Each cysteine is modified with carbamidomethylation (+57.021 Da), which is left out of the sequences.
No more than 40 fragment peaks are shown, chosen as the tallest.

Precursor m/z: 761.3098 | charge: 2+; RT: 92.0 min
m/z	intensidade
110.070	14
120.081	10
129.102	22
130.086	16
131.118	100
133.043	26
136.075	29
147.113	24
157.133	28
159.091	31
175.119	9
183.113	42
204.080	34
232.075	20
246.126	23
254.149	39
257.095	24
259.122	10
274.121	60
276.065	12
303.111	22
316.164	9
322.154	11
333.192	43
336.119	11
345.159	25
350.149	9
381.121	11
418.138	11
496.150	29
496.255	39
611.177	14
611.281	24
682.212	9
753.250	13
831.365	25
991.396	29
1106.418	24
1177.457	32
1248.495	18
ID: LCAADCGYDYWK, probability 99%
Modifications: only the fixed ones
Chemical formula: C67H92N16O21S2
Backbone bonds with an ion: 9 of 11
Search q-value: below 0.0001
Neutral mass: 1520.605 Da
Peak identities: y1-H2O at 129.102; y1-NH3 at 130.086; imm C(cam) at 133.043; imm Y at 136.075; y1 at 147.113; imm W at 159.091; int. CA-CO at 204.080; int. CA at 232.075; a2 at 246.126; b2 at 274.121; int. DC at 276.065; int. CAA at 303.111; y2-NH3 at 316.164; int. YW-CO at 322.154; y2 at 333.192; int. GYD at 336.119; b3 at 345.159; int. YW at 350.149; int. CGY at 381.121; int. CAAD at 418.138; int. DCGY at 496.150; y3 at 496.255; y4 at 611.281; y6 at 831.365; y7 at 991.396; y8 at 1106.418; y9 at 1177.457; y10 at 1248.495

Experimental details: The sample is from Schistosoma mansoni. Experimental condition: material: male posterior third (back end); time: adult, 45 days after mouse infection; sex: male. Peptides were generated by digestion with trypsin.